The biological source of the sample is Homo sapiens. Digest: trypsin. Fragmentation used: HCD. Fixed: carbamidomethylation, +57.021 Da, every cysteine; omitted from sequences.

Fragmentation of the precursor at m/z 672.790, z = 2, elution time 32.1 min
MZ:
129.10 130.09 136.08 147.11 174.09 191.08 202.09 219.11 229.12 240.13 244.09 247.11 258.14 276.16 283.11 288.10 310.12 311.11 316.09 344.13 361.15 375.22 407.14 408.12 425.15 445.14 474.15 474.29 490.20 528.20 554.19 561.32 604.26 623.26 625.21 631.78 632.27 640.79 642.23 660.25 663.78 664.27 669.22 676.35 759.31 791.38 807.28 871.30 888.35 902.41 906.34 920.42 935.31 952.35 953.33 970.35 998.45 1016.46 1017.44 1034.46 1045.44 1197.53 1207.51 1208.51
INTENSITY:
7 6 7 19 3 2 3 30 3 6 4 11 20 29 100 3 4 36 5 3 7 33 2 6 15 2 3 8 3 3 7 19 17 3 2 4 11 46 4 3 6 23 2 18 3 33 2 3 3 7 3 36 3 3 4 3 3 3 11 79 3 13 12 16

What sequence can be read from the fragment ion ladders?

Precursor at m/z 672.790 and 2+, hence neutral mass 1343.565 Da.

The y ladder begins at 19.018 (water plus a proton) and is read from the C-terminus:
y1 147.11: +128.09 = K
y2 276.16: +129.05 = E
y3 375.22: +99.06 = V
y4 474.29: +99.07 = V
y5 561.32: +87.03 = S
y6 676.35: +115.03 = D
y7 791.38: +115.03 = D
y8 920.42: +129.04 = E
y9 1034.46: +114.04 = N
y10 1197.53: +163.07 = Y
Gap between the last y ion and the whole peptide (MH+): 147.04 = M(+15.99)

Beginning at a proton (1.007), read the b ions from the N-terminus:
b2 311.11: +310.10 = perhaps M(+15.99) + Y (order unknown)
b3 425.15: +114.04 = N
b4 554.19: +129.04 = E
b5 669.22: +115.03 = D
b ion 970.35: +301.13 = a gap that this step does not resolve
MH+ minus water minus the last b ion: 356.21 = a gap that this step does not resolve

The sequence assigned to this spectrum is M[Oxidation]YNEDDSVVEK, and its computed mass is 1343.555 Da.

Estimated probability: 0.99
Ions assigned: {"y1": 147.11, "y2": 276.16, "y3": 375.22, "y4": 474.29, "y5": 561.32, "y6": 676.35, "y7": 791.38, "y8": 920.42, "y9": 1034.46, "y10": 1197.53, "b2": 311.11, "b3": 425.15, "b4": 554.19, "b5": 669.22, "b8": 970.35, "y1-H2O": 129.10, "y1-NH3": 130.09, "y2-H2O": 258.14, "y8-H2O": 902.41, "y9-H2O": 1016.46, "y9-NH3": 1017.44, "b2-CH4SO": 247.11, "b3-CH4SO": 361.15, "b3-H2O": 407.14, "b3-NH3": 408.12, "b4-CH4SO": 490.20, "b7-CH4SO": 807.28, "b8-CH4SO": 906.34, "b8-NH3": 953.33, "a2": 283.11, "p-CH4SO^2+": 640.79, "p-H2O^2+": 663.78, "p-NH3^2+": 664.27, "int. VE": 229.12, "int. NE": 244.09, "int. NEDD": 474.15, "imm(Y)": 136.08}